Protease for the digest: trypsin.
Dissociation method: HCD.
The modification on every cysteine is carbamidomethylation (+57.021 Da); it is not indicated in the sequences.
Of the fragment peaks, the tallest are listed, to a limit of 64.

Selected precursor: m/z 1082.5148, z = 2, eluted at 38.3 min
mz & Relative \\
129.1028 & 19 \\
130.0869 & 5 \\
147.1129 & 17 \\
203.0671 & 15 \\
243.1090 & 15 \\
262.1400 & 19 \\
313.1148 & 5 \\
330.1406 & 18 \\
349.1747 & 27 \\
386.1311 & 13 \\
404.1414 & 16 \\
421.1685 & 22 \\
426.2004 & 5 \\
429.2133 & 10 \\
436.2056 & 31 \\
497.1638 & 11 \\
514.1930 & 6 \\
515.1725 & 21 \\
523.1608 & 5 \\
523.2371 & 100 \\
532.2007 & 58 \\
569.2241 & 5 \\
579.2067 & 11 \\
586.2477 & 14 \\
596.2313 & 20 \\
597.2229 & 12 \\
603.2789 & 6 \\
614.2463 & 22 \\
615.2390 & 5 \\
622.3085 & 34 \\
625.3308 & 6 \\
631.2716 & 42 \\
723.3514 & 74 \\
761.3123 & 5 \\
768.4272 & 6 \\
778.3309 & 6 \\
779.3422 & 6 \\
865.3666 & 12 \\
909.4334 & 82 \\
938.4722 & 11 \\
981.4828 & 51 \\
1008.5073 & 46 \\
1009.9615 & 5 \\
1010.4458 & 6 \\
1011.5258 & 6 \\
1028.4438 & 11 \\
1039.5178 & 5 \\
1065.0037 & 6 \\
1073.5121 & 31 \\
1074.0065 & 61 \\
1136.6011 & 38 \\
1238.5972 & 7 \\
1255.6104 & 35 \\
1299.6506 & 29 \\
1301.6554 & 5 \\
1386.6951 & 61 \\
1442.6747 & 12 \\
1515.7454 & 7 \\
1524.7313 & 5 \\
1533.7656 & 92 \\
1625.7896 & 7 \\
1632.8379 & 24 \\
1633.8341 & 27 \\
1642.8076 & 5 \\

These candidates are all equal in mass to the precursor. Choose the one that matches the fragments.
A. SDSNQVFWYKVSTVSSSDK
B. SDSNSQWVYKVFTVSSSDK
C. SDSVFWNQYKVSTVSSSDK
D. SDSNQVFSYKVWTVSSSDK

D. Matches among the b and y ions: 16 for A, 10 for B, 9 for C and 23 for D.

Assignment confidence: near certain, 99%
Peak assignments:
129.1028	y1-18
130.0869	y1-17
147.1129	y1
203.0671	b2
243.1090	internal-NQ
262.1400	y2
330.1406	internal-SNQ
349.1747	y3
386.1311	b4-18
404.1414	b4
429.2133	internal-SNQV
436.2056	y4
514.1930	b5-18
515.1725	b5-17
523.2371	y5
532.2007	b5
603.2789	a6
614.2463	b6-17
622.3085	y6
631.2716	b6
723.3514	y7
761.3123	b7-17
778.3309	b7
865.3666	b8
909.4334	y8
981.4828	y17^2+
1008.5073	y9
1028.4438	b9
1073.5121	precursor-18^2+
1074.0065	precursor-17^2+
1136.6011	y10
1255.6104	b11
1299.6506	y11
1386.6951	y12
1515.7454	y13-18
1524.7313	b13-18
1533.7656	y13
1632.8379	y14
1633.8341	y14 13C